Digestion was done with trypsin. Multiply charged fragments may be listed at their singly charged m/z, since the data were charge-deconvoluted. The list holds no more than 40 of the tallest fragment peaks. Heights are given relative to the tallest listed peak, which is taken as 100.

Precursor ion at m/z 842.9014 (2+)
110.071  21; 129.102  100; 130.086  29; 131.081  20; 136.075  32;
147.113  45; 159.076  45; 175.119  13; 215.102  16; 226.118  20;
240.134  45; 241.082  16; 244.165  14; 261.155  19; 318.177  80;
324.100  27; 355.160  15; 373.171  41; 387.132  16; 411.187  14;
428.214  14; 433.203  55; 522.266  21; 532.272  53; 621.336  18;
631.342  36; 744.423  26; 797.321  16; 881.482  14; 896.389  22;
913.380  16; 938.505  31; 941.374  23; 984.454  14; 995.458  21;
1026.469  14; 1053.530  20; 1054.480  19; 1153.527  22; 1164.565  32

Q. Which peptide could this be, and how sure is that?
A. GTVDMQDGHLVVN[Deamidated]GNK
Probability correct: 0.99

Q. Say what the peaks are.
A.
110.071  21 H immonium; 129.102  100 y(1)-H2O; 130.086  29 y(1)-NH3; 131.081  20 a(2); 136.075  32 ?;
147.113  45 y(1); 159.076  45 b(2); 175.119  13 ?; 215.102  16 internal-VD; 226.118  20 ?;
240.134  45 b(3)-H2O; 241.082  16 ?; 244.165  14 ?; 261.155  19 y(2); 318.177  80 y(3);
324.100  27 ?; 355.160  15 b(4)-H2O; 373.171  41 b(4); 387.132  16 ?; 411.187  14 ?;
428.214  14 ?; 433.203  55 y(4); 522.266  21 ?; 532.272  53 y(5); 621.336  18 ?;
631.342  36 y(6); 744.423  26 y(7); 797.321  16 ?; 881.482  14 y(8); 896.389  22 ?;
913.380  16 a(9); 938.505  31 y(9); 941.374  23 b(9); 984.454  14 ?; 995.458  21 ?;
1026.469  14 ?; 1053.530  20 y(10); 1054.480  19 ?; 1153.527  22 b(11); 1164.565  32 y(11)-NH3

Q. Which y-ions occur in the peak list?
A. y1, y2, y3, y4, y5, y6, y7, y8, y9 and y10.